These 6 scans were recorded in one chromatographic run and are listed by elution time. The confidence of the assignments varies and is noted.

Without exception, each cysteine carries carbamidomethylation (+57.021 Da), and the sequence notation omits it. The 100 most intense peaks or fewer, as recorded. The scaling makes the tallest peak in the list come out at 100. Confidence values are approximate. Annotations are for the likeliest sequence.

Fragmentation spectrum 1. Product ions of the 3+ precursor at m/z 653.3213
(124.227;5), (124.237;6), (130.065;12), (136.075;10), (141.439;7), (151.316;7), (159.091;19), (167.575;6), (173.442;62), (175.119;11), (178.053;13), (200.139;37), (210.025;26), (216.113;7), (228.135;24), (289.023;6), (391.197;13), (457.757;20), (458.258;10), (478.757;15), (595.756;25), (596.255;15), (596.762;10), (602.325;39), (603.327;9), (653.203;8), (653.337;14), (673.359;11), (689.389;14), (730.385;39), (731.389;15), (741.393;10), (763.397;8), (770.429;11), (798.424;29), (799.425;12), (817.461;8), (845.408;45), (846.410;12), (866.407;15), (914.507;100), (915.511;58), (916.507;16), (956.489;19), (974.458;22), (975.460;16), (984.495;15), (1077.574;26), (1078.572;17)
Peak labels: 175.119 = y1 +R | 602.325 = y5 | 673.359 = y6 +A | 730.385 = y7 +G | 845.408 = y8 +D | 974.458 = y9 +E | 228.135 = b3 +AGV | 741.393 = b8 | 798.424 = b9 +G | 984.495 = b10 +W | 391.197 = b9-17^2+ | 200.139 = a3 | 770.429 = a9 | 159.091 = immonium W | 603.327 = y5 M+1 | 731.389 = y7 M+1 | 799.425 = b9 M+1 | 846.410 = y8 M+1 | 975.460 = y9 M+1
Top candidate: AGVGR[Methyl]ASQGWEDGAGEQLR
Confidence: likely, 80%
Also possible: something else (unlikely, 20%)

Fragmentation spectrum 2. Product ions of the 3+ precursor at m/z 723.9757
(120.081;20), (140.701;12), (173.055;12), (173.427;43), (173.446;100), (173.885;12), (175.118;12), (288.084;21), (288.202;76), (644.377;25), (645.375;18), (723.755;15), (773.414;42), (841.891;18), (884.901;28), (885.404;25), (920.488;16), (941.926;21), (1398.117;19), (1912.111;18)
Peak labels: 175.118 = y1 +R | 288.202 = y2 +L | 644.377 = y5 +QLD | 773.414 = y6 +E | 920.488 = y7 +F | 884.901 = y14^2+ | 941.926 = y15^2+ +N | 173.055 = b2 +N[Deamidated]G | 288.084 = b3 +D | 120.081 = immonium F | 645.375 = y5 M+1 | 885.404 = y14^2+ M+1
Top candidate: N[Deamidated]GDNSSDRENCFEQLDLR
Confidence: probable, 90%

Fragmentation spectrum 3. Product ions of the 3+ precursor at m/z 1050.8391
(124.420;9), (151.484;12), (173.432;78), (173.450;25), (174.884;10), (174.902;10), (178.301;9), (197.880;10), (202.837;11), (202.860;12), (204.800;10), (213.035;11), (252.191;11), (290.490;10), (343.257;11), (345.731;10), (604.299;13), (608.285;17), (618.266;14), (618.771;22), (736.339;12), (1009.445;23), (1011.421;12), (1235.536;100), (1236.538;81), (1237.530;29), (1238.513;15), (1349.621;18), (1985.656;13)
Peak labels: 608.285 = y5 | 1009.445 = y9 | 1235.536 = y11 +PE | 618.266 = y11^2+ | 604.299 = b6 | 618.771 = y11^2+ M+1 | 1236.538 = y11 M+1
Top candidate: LSSSTQPAPVSAATSSDTILPETGQDTACTR via the M+1 peak
Confidence: possible, 60%
Also possible: something else (possible, 40%)

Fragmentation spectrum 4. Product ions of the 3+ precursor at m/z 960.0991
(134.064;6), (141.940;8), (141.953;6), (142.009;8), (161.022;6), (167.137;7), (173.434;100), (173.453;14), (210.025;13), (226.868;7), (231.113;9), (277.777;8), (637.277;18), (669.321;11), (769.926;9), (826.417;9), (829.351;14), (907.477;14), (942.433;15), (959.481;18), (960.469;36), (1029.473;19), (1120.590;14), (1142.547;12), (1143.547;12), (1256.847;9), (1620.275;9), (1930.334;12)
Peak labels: 669.321 = y6 | 829.351 = y7 +C | 942.433 = y8 +L | 1029.473 = y9 +S | 1142.547 = y10 +I | 637.277 = b6 | 1143.547 = y10 M+1
Top candidate: ANDAHQPSGPCALDDSVISLCGSSQYK via the M+1 peak
Confidence: possible, 60%
Also possible: something else (possible, 40%)

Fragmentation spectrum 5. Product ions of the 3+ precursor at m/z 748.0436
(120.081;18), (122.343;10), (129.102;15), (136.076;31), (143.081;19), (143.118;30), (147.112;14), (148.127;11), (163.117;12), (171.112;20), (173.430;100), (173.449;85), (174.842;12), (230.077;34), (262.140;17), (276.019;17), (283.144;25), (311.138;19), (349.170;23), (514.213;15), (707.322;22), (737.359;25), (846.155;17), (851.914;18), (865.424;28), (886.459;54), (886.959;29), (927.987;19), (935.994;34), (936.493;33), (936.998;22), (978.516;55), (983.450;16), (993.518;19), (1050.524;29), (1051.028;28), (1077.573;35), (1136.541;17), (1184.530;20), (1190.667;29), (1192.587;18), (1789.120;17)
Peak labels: 147.112 = y1 +K | 262.140 = y2 +D | 349.170 = y3 +S | 737.359 = y7 | 865.424 = y8 +Q | 978.516 = y9 +I | 1077.573 = y10 +V | 1190.667 = y11 +L | 886.459 = y16^2+ | 935.994 = y17^2+ +V | 1050.524 = y19^2+ +N[Deamidated]N | 143.081 = b2 +AA | 129.102 = y1-18 | 886.959 = y16^2+ M+1 | 936.493 = y17^2+ M+1 | 936.998 = y17^2+ M+2 | 1051.028 = y19^2+ M+1
Top candidate: AAN[Deamidated]NVNCGLHLVIQTSSLSDK
Confidence: possible, 45%
Also possible: AANN[Deamidated]VNCGLHLVIQTSSLSDK (possible, 40%)

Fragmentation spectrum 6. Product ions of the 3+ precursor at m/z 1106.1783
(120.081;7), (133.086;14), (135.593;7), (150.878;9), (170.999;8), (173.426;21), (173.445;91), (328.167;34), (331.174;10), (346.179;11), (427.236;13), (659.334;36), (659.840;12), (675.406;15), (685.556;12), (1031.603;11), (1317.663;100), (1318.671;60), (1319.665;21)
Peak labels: 675.406 = y6 | 1317.663 = y13 | 659.334 = y13^2+ | 328.167 = int(PFT-18) | 346.179 = int(PFT) | 120.081 = immonium F | 659.840 = y13^2+ M+1 | 1318.671 = y13 M+1 | 1319.665 = y13 M+2
Top candidate: DNEATSEEFEAMSLPFTVPSASGQDIQLSSK via the M+1 peak
Confidence: possible, 55%
Also possible: DN[Deamidated]EATSEEFEAMSLPFTVPSASGQDIQLSSK (unlikely, 5%); something else (possible, 40%)
Deamidation and a 13C precursor both add about 1 Da.

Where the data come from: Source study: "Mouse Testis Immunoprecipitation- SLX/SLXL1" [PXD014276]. The sample was sourced from Mus musculus. Sample details: material: testis lysate; treatment: SLX/SLXL1 antibody immunoprecipitation. Peptides were produced with trypsin as the protease. Acquired with HCD fragmentation.